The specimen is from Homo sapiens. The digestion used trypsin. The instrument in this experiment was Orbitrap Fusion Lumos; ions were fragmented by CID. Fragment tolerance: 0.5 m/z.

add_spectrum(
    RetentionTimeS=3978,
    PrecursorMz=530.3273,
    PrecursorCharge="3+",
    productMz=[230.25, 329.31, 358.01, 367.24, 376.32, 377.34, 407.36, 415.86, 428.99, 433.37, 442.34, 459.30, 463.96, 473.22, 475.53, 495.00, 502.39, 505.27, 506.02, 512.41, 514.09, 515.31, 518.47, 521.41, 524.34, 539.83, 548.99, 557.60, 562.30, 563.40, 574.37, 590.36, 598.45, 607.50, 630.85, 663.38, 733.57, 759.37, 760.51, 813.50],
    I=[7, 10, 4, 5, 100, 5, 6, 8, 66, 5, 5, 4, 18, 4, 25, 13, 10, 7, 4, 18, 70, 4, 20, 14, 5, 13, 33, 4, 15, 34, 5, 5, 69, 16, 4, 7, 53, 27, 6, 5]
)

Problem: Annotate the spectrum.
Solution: 376.32 = y1+, 475.53 = y2+, 562.30 = y3+, 663.38 = y4+, 495.00 = y7++, 813.50 = b6+, 407.36 = b6++, 463.96 = b7++, 514.09 = b8++, 548.99 = b9-H2O++, 598.45 = b10-H2O++, 607.50 = b10++ or y10-H2O++, 377.34 = y1+ iso1

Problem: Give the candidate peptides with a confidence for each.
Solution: [TMT6plex]-QGGELVITSVK[TMT6plex], confident